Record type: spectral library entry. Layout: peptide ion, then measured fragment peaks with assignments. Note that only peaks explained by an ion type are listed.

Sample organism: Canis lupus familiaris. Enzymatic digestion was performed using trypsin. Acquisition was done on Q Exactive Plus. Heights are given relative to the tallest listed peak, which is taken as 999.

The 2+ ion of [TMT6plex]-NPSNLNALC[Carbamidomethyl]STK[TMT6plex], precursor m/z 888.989
133.043 32 C(cam) immonium
228.134 26 internal NL
230.170 999 whole tag
299.137 68 internal PSN
316.218 218 a1
344.213 616 b1
376.276 231 y1
441.267 25 b2
477.326 97 y2
528.299 68 b3
564.355 131 y3
642.342 129 b4
724.386 200 y4
727.426 39 a5
755.424 80 b5
837.471 112 y5
869.472 86 b6
879.983 52 precursor-18^2+
880.475 169 precursor-17^2+
908.516 65 y6
940.512 69 b7
1022.553 95 y7
1053.589 47 b8
1135.625 41 y8
1213.633 29 b9
1249.673 29 y9
1433.760 203 y11
Certainty: high

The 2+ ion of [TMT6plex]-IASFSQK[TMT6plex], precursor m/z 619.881
101.071 20 Q immonium
120.081 51 F immonium
230.170 999 whole tag
315.259 179 a1
343.254 214 b1
376.276 239 y1
386.301 21 a2
414.291 113 b2
473.329 46 a3
483.313 31 b3-18
501.323 201 b3
504.334 42 y2
591.372 77 y3
610.876 25 precursor-18^2+
648.393 54 b4
735.426 35 b5
738.437 43 y4
807.457 56 y5-18
825.466 86 y5
863.487 23 b6
896.505 158 y6
Certainty: high

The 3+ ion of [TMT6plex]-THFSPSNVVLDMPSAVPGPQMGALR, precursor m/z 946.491
110.072 741 H immonium
112.087 111 R-17 immonium
120.081 492 F immonium
175.119 242 y1
185.092 137 internal SP
226.119 137 internal PQ
230.170 950 whole tag
238.118 201 internal PSA-18
256.129 229 internal PSA
299.136 154 internal PSN
331.217 125 b1
351.692 115 b4^2+
380.193 101 internal PGPQ
443.733 125 b6^2+
463.746 97 y9^2+
468.276 161 b2
491.750 250 b7-18^2+
500.756 511 b7^2+
550.291 673 b8^2+
599.829 244 b9^2+
615.344 172 b3
656.367 146 b10^2+
702.378 442 b4
713.879 331 b11^2+
926.489 999 y9
1000.511 142 b7
1099.568 107 b8
1280.678 564 y13
1426.750 109 b11
Certainty: high

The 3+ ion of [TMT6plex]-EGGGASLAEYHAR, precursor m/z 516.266
102.055 132 E immonium
110.072 785 H immonium
136.076 285 Y immonium
158.092 87 y1-17
173.092 85 internal AE-28
173.128 186 internal SL-28
175.119 536 y1
181.108 64 internal HA-28
192.111 211 y3^2+
201.087 86 internal AE
201.124 69 internal SL
209.103 185 internal HA
230.170 360 whole tag
246.156 339 y2
273.135 86 internal YH-28
273.643 136 y4^2+
301.130 249 internal YH
329.159 76 y5-18^2+
359.212 178 b1
366.189 183 y3-17
373.679 85 y6^2+
383.215 334 y3
412.161 94 internal EYH-18
416.236 121 b2
430.173 115 internal EYH
502.282 152 a4
530.277 951 b4
546.278 592 y4
573.320 500 a5
601.314 817 b5
657.310 75 y5-18
670.336 655 b6-18
675.321 498 y5
688.346 999 b6
729.333 87 y6-17
746.359 747 y6
773.437 104 a7
801.428 171 b7
859.442 83 y7
872.466 72 b8
Certainty: high

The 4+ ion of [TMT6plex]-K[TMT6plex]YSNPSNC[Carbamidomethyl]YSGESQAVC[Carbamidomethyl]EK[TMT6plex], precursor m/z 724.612
101.071 77 Q immonium
102.055 133 E immonium
133.043 172 C(cam) immonium
136.076 386 Y immonium
145.061 61 internal SG
159.076 51 internal GE-28
187.071 138 internal GE
198.087 54 internal SQ-18
216.098 211 internal SQ
230.170 393 whole tag
256.092 59 internal SGE-18
274.103 111 internal SGE
287.134 64 internal SQA
324.173 48 y3-18^2+
333.178 121 y3^2+
376.276 458 y1
419.266 41 b3^2+
476.287 364 b4^2+
487.306 51 y2-18
505.318 380 y2
559.324 54 b6-18^2+
568.329 187 b6^2+
587.427 55 b1
616.343 69 b7-18^2+
625.351 331 b7^2+
647.338 42 y3-18
665.349 999 y3
705.366 448 b8^2+
764.418 392 y4
786.897 231 b9^2+
821.908 65 b10-17^2+
830.414 248 b10^2+
835.453 209 y5
849.916 45 b11-18^2+
850.416 67 b11-17^2+
858.923 177 b11^2+
923.442 227 b12^2+
951.567 181 b4
957.960 83 b13-18^2+
963.506 40 y6
966.967 66 b13^2+
1066.509 72 b15^2+
1249.690 42 b7
Certainty: high